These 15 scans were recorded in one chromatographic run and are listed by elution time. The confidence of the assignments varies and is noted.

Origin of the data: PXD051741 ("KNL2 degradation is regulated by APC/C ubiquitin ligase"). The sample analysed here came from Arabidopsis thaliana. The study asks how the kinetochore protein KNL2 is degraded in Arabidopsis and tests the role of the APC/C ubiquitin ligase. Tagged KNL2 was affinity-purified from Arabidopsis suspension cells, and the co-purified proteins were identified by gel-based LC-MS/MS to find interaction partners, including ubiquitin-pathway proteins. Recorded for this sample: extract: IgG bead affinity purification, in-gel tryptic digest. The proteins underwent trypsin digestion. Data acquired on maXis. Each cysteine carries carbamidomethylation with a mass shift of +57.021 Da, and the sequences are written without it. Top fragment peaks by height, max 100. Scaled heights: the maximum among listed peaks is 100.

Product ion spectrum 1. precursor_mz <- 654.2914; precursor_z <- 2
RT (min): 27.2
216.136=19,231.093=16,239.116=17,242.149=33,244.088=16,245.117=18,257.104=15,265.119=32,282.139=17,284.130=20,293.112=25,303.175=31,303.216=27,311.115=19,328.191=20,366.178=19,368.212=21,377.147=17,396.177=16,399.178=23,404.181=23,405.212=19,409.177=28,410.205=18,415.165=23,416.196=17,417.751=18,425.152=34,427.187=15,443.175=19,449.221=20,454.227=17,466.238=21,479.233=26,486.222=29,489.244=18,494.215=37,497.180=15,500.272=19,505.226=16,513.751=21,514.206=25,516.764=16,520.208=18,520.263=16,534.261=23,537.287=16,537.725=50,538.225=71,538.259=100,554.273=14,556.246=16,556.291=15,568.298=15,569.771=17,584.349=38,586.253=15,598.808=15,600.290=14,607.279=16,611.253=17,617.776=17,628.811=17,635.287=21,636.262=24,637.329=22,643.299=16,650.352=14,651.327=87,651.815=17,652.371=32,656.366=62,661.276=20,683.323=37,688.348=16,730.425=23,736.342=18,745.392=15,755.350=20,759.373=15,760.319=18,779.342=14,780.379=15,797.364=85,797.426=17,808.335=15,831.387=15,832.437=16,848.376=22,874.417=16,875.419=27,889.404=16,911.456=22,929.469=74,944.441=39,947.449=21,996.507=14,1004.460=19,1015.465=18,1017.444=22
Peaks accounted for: {"y3": 303.175, "y5": 568.298, "y6": 683.323, "y7": 797.364, "y8": 944.441, "y9": 1015.465, "b2": 293.112, "y7-H2O": 779.342, "a2": 265.119}
Interpretation: EYAFNDQHAGR - 0.75

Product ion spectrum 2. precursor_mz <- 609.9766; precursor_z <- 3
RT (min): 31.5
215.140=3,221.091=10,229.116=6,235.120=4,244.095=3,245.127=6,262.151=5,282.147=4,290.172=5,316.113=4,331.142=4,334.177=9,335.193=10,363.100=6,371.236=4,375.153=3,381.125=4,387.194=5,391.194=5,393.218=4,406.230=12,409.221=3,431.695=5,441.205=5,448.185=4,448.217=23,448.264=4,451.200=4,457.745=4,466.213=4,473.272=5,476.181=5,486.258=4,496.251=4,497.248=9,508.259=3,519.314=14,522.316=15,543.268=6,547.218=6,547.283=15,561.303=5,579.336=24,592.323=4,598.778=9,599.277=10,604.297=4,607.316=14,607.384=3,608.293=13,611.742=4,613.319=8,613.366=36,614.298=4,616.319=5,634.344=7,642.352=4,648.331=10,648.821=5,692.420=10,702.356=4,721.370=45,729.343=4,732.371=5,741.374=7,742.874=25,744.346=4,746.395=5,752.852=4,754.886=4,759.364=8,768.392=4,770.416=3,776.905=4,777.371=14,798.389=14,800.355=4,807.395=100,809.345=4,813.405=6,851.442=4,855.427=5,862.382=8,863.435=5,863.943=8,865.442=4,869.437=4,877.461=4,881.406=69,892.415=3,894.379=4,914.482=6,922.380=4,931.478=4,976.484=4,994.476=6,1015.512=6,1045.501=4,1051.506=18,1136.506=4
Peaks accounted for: {"y4": 522.316, "y5": 579.336, "y5++": 290.172, "y6": 692.420, "y8": 1015.512, "y8++": 508.259, "y10++": 614.298, "y12++": 742.874, "y13++": 807.395, "y14++": 863.943, "b2": 215.140, "b7": 813.405, "b8": 976.484, "b9": 1136.506, "y13-H2O++": 798.389, "y14-NH3++": 855.427, "p-NH3+++": 604.297, "int. CLG": 331.142}
Interpretation: TIETRPDYCLGPHLR - 0.99

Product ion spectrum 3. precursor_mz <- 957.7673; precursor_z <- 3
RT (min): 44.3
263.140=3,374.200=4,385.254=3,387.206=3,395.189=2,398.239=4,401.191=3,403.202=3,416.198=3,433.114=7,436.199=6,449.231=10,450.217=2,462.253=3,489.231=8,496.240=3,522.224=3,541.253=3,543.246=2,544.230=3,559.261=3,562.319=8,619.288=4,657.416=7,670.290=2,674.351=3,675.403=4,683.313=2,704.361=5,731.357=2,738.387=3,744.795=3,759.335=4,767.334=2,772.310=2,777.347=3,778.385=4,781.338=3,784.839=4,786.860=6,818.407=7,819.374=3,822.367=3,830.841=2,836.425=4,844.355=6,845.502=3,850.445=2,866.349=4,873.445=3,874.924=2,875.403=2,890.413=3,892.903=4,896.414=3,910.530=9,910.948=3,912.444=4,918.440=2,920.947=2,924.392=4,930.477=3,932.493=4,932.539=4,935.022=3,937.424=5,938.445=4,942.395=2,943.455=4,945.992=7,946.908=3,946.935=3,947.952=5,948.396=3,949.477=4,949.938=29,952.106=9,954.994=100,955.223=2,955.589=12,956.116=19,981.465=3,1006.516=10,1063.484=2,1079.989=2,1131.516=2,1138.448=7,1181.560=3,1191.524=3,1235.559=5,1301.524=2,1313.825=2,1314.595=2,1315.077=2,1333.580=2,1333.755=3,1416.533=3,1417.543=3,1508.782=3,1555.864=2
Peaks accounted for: no ion series assigned
Interpretation: unassigned

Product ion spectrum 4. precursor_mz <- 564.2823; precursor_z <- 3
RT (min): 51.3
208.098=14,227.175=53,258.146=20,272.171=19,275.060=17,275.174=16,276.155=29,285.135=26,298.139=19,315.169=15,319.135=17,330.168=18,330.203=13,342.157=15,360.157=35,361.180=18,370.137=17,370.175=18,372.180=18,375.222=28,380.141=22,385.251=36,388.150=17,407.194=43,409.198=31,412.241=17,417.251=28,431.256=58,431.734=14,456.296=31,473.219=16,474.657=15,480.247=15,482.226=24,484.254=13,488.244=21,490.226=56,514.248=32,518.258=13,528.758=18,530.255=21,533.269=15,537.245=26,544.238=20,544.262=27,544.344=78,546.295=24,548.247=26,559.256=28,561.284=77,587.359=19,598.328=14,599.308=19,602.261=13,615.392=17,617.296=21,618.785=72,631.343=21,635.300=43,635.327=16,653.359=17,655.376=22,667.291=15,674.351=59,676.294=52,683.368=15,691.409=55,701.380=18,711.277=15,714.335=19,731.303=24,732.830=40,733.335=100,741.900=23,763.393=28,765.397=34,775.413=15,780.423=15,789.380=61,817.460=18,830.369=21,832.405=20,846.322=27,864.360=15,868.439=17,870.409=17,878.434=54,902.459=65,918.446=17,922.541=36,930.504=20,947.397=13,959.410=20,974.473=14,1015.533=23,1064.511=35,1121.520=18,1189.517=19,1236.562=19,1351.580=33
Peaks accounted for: {"y2": 276.155, "y3": 407.194, "y5": 635.300, "y6": 763.393, "y7": 878.434, "y8": 1064.511, "y9": 1121.520, "y10": 1236.562, "y10++": 618.785, "y11": 1351.580, "y11++": 676.294, "y12++": 732.830, "y13++": 789.380, "b2": 227.175, "y2-H2O": 258.146, "y4-H2O": 488.244, "y5-H2O": 617.296, "y11-H2O++": 667.291, "int. EVM": 360.157}
Interpretation: LLLDDGWDKEVMEK - 0.99

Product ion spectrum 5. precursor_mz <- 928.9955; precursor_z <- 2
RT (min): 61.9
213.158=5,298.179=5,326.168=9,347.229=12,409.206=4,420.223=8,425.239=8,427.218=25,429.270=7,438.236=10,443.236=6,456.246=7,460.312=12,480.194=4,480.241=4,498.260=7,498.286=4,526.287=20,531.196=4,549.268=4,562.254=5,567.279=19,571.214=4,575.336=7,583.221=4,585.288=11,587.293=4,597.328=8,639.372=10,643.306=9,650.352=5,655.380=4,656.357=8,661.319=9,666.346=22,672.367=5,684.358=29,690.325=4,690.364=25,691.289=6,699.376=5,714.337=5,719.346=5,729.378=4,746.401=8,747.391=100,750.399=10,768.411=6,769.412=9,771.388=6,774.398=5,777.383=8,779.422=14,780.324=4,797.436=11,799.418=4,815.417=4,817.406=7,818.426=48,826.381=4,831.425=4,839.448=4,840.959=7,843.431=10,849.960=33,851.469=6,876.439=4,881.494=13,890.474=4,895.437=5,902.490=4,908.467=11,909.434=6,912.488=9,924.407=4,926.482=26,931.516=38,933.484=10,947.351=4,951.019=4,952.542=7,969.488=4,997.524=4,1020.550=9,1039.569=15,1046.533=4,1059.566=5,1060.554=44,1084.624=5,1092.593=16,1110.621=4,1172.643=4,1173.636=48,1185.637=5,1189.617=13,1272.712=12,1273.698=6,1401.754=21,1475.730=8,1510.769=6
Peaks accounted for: {"y3": 347.229, "y4": 460.312, "y5": 575.336, "y6": 690.364, "y7": 747.391, "y8": 818.426, "y9": 931.516, "y10": 1060.554, "y11": 1173.636, "y12": 1272.712, "y13": 1401.754, "y16++": 849.960, "b5": 456.246, "b6": 585.288, "b7": 684.358, "b8": 797.436, "b9": 926.482, "b10": 1039.569, "b11": 1110.621, "b15": 1510.769, "y7-H2O": 729.378, "y16-H2O++": 840.959, "b5-H2O": 438.236, "b6-H2O": 567.279, "b7-H2O": 666.346, "b8-H2O": 779.422, "b9-H2O": 908.467, "b11-H2O": 1092.593, "int. VL": 213.158, "int. PSL": 298.179, "int. PSLE": 427.218, "int. PSLEV": 526.287, "int. PSLEVL": 639.372}
Interpretation: SAPSLEVLELAGN[+0.9840]DITVK - 0.99

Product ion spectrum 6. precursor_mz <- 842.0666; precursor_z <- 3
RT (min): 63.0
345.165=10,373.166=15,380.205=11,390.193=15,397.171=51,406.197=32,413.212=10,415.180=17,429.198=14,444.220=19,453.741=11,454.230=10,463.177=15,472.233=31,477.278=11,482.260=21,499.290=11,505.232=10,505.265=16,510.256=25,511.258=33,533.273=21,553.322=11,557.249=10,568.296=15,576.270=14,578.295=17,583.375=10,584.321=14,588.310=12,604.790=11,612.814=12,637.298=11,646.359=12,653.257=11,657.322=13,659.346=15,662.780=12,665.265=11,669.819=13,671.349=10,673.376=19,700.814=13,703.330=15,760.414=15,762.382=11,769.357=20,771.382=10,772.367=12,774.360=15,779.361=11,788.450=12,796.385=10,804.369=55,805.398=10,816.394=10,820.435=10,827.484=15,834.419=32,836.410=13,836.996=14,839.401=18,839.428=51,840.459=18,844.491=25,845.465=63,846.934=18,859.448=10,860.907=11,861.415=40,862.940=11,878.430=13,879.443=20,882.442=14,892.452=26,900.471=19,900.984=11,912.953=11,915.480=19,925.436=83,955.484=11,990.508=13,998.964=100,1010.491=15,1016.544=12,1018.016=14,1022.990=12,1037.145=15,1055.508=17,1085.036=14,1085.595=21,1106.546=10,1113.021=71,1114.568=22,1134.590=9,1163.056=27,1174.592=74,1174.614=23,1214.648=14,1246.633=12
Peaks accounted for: {"y3": 463.177, "y4": 576.270, "y6": 774.360, "y13++": 703.330, "y16++": 860.907, "y17++": 925.436, "y18++": 998.964, "y19++": 1055.508, "y20++": 1113.021, "b4": 415.180, "b7": 804.369, "b4-H2O": 397.171, "b5-H2O": 510.256, "b6-H2O": 657.322, "b20-NH3++": 1022.990, "int. DLFE": 505.232}
Interpretation: EAVDLFEIAMAGSSSNKPTLHCF - 0.90

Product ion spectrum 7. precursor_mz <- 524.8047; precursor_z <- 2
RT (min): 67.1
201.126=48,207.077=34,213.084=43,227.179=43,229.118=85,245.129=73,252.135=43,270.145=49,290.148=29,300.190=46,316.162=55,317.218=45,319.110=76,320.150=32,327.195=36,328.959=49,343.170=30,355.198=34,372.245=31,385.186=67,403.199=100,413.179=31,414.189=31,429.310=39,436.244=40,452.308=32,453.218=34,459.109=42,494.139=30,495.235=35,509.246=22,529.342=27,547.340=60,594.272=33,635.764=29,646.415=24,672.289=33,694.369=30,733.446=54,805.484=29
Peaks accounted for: {"y5": 547.340, "y6": 646.415, "y7": 733.446, "b2": 245.129, "b3": 316.162, "b4": 403.199, "y5-H2O": 529.342, "b4-H2O": 385.186, "int. SVL": 300.190}
Interpretation: [+26.0157]-FAASVLSSIK - 0.40

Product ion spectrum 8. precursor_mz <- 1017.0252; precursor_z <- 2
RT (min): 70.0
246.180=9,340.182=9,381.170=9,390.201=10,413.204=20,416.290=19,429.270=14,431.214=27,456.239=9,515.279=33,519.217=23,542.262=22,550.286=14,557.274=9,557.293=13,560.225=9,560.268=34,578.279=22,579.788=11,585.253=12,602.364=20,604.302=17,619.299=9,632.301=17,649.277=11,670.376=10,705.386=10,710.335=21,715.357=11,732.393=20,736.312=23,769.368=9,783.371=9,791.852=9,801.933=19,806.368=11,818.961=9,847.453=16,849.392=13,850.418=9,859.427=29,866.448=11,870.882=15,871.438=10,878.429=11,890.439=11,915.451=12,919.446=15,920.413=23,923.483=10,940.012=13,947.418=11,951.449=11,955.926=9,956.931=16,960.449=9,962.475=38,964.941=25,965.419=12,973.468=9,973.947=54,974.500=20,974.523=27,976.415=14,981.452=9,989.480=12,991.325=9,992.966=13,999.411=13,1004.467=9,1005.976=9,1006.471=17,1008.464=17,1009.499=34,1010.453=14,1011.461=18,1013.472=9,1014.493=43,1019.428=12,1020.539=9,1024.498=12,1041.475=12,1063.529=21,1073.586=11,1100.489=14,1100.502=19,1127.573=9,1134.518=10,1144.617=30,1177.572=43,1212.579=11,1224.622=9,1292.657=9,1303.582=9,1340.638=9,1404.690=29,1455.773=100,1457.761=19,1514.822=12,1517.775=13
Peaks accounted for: {"y6": 732.393, "y8": 974.523, "y9": 1073.586, "y10": 1144.617, "y13": 1455.773, "y14++": 801.933, "y15++": 866.448, "b4": 431.214, "b5": 578.279, "b9": 960.449, "y6-NH3": 715.357, "y10-NH3": 1127.573, "b4-H2O": 413.204, "b5-H2O": 560.268, "a5": 550.286, "int. LEF": 390.201}
Interpretation: STLEFPDVAVEIETQLNK - 0.75

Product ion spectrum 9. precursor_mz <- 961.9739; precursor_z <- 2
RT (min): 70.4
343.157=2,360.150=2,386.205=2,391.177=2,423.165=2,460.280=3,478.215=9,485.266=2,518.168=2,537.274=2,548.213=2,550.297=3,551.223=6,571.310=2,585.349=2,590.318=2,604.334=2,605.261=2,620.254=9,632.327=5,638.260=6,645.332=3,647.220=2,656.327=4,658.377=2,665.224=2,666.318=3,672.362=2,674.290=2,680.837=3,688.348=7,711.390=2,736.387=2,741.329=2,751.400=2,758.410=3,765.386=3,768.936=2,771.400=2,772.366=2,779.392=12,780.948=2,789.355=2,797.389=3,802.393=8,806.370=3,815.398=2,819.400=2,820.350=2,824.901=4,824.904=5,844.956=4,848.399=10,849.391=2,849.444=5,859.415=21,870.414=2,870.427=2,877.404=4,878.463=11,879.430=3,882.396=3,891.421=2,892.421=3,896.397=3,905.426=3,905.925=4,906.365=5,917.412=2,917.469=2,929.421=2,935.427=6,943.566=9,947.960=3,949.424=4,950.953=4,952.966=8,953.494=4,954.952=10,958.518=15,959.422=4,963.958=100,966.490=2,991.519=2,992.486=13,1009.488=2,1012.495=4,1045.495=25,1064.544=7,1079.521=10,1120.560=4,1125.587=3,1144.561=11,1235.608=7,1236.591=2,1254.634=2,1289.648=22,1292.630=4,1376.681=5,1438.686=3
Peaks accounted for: {"y3": 391.177, "y4": 478.215, "y6": 688.348, "y7": 802.393, "y8": 859.415, "y9": 1045.495, "y10": 1144.561, "y12": 1438.686, "y15++": 905.426, "b4": 485.266, "b5": 632.327, "b6": 779.392, "b7": 878.463, "b8": 1064.544, "b10": 1235.608, "a5": 604.334, "a6": 751.400, "p-H2O++": 952.966, "y15++ 13C": 905.925}
Interpretation: IIEEFFVWGNPISDEK - 0.90

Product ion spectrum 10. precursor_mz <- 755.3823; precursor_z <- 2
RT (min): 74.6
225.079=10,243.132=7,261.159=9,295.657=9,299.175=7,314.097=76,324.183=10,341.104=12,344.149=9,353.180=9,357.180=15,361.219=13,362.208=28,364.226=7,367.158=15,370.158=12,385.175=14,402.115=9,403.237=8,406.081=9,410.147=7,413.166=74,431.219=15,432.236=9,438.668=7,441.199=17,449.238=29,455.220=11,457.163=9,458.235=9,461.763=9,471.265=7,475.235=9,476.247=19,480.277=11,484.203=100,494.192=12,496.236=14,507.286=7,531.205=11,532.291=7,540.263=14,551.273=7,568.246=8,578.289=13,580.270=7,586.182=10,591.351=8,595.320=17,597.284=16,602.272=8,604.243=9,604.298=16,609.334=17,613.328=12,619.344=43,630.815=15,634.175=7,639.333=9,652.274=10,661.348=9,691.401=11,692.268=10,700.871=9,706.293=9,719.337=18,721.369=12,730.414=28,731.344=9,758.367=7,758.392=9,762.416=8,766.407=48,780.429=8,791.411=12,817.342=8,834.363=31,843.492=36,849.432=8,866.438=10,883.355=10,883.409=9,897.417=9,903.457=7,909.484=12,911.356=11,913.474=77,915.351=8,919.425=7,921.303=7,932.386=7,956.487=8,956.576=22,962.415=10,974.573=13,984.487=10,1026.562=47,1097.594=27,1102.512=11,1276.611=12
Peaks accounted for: {"y4": 362.208, "y5": 449.238, "y7": 619.344, "y8": 766.407, "y9": 913.474, "y10": 1026.562, "y11": 1097.594, "b3": 314.097, "b4": 413.166, "b5": 484.203, "b6": 597.284, "y5-H2O": 431.219}
Interpretation: [+26.0157]-DGDVALFFGLSGTGK - 0.90

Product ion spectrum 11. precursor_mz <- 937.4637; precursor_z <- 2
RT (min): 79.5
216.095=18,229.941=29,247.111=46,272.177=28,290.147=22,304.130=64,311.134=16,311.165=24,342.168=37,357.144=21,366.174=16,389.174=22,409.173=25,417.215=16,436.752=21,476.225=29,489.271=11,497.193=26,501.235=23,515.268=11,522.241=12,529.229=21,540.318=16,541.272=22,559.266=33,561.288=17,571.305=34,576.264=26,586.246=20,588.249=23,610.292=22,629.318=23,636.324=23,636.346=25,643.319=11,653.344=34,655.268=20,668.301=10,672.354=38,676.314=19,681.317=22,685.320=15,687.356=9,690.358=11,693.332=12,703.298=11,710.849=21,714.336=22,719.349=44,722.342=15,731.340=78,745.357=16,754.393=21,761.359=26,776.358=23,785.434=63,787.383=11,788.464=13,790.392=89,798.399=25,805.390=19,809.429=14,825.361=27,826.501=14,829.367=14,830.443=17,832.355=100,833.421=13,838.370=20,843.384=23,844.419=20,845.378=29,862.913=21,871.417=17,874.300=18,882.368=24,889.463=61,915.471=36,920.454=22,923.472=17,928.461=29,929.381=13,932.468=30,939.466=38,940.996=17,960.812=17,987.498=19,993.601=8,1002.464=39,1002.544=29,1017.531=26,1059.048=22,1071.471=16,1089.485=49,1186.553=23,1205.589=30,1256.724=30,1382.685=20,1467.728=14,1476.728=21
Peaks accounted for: {"y2": 247.111, "y3": 304.130, "y4": 417.215, "y8": 832.355, "y10": 1002.464, "y11": 1089.485, "b2": 216.095, "b5": 559.266, "b6": 672.354, "b7": 785.434, "y11-H2O": 1071.471, "b3-H2O": 311.165, "b5-H2O": 541.272, "p-H2O++": 928.461}
Interpretation: SQLTELISGLGDQDLGPM - 0.99

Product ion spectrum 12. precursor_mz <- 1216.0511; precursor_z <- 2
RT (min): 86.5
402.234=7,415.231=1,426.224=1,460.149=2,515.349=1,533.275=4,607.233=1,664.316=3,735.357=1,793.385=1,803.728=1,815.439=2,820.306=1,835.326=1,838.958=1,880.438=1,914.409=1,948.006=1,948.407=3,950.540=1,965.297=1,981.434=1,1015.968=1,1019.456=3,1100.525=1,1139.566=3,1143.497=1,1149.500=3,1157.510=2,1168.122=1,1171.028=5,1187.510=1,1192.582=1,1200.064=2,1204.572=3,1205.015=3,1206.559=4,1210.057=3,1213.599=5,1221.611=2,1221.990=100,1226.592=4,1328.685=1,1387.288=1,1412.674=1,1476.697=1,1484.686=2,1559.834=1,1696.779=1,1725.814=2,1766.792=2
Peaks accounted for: {"y4": 402.234, "y5": 533.275, "y6": 664.316, "y7": 735.357, "y11": 1139.566, "y12": 1226.592, "y14": 1412.674, "y17": 1725.814, "b4": 460.149, "b7": 835.326, "b8": 948.407, "b9": 1019.456, "b16": 1696.779, "b11-H2O": 1187.510}
Interpretation: [+42.0106]-ACDAFVELADASGYALAMMPSAK - 0.80

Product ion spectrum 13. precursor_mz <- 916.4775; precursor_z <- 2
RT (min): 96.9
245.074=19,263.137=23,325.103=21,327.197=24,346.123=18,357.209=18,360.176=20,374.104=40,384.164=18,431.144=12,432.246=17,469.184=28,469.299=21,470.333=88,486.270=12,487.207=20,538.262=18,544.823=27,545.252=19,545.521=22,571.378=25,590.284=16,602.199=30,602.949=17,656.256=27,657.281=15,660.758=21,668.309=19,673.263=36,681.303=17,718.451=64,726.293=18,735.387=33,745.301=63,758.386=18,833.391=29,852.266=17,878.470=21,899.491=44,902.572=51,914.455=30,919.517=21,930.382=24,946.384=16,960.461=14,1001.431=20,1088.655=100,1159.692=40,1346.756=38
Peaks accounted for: {"y4": 470.333, "y5": 571.378, "y6": 718.451, "y8": 902.572, "y9": 1088.655, "y9++": 544.823, "y10": 1159.692, "b2": 245.074, "b4": 487.207, "b6": 673.263, "b8": 930.382, "b9": 1001.431, "b4-H2O": 469.184, "b7-H2O": 726.293, "a3": 346.123}
Interpretation: [+42.0106]-SDELDAAWALFTPLLK - 0.85

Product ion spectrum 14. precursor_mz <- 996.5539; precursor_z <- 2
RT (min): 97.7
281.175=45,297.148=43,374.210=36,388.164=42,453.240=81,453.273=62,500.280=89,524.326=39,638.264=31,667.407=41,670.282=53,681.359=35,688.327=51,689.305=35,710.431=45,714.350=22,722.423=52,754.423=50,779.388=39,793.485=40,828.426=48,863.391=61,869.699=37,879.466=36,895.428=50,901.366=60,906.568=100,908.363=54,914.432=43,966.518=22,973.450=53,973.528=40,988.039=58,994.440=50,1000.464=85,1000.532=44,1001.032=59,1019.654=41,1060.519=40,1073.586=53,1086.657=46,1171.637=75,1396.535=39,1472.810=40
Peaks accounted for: {"y4": 500.280, "b4": 453.273, "b7": 793.485, "b8": 906.568, "b9": 1019.654, "p-NH3++": 988.039}
Interpretation: [+26.0157]-IVDVLVQLLNTEEPVER - 0.40

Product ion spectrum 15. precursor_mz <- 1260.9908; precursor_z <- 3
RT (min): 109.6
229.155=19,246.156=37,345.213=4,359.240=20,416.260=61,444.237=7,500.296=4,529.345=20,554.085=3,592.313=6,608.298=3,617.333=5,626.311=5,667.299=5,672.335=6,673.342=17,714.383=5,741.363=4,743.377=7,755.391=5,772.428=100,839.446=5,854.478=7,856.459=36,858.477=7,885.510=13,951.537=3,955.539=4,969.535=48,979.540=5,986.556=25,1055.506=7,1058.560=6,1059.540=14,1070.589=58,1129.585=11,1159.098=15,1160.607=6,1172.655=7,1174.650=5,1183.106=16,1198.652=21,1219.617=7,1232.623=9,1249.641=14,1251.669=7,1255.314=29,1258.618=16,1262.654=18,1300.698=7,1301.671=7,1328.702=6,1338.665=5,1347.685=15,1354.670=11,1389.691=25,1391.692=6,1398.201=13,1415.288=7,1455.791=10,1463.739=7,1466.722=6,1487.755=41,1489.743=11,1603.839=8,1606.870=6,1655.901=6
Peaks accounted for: {"y2": 246.156, "y3": 359.240, "y4": 416.260, "y5": 529.345, "y7": 772.428, "y8": 885.510, "y9": 986.556, "y12": 1300.698, "b6": 672.335, "b7": 743.377, "b8": 856.459, "b9": 969.535, "b10": 1070.589, "b12": 1198.652, "b15": 1603.839, "y7-NH3": 755.391, "b8-NH3": 839.446, "b9-H2O": 951.537, "b6 13C": 673.342}
Interpretation: AMLQDIAILTGAEYLAMDM[+15.9949]SLLVENATIDQLGIAR as its M+1 isotope - 0.45; alternatively AMLQDIAILTGAEYLAM[+15.9949]DMSLLVENATIDQLGIAR as its M+1 isotope - 0.35; alternatively AMLQDIAILTGAEYLAM[+15.9949]DMSLLVEN[+0.9840]ATIDQLGIAR - 0.05